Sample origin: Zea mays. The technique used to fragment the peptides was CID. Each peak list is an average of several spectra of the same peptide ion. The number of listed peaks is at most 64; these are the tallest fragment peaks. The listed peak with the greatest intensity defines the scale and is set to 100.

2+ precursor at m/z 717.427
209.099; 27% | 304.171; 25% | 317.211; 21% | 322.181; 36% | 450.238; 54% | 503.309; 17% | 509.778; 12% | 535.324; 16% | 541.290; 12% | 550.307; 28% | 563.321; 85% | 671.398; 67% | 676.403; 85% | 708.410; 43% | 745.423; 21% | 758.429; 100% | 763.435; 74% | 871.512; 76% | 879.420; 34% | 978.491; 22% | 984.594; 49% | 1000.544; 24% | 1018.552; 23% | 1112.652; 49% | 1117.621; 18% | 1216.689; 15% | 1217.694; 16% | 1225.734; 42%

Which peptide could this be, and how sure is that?
* HAIQLLSPASVVAK	99%

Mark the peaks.
209.099 is b(2), 304.171 is b(3)-H2O, 317.211 is y(3), 322.181 is b(3), 450.238 is b(4), 503.309 is y(5), 509.778 is b(10)^2, 535.324 is a(5), 550.307 is b(11)-H2O^2, 563.321 is b(5), 671.398 is y(7), 676.403 is b(6), 708.410 is parent-H2O^2, 745.423 is b(7)-H2O, 758.429 is y(8), 763.435 is b(7), 871.512 is y(9), 984.594 is y(10), 1000.544 is b(10)-H2O, 1018.552 is b(10), 1112.652 is y(11), 1117.621 is b(11), 1216.689 is b(12), 1217.694 is b(12) M+1, 1225.734 is y(12)

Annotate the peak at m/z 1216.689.
The signal at m/z 1216.689 is annotated b(12): the first 12 residues (HAIQLLSPASVV), charge 1+.

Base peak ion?
m/z 758.429 is due to y(8), that is, the last 8 residues (SPASVVAK), charge 1+.

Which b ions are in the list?
b2, b3, b4, b5, b6, b7, b10, b11 and b12.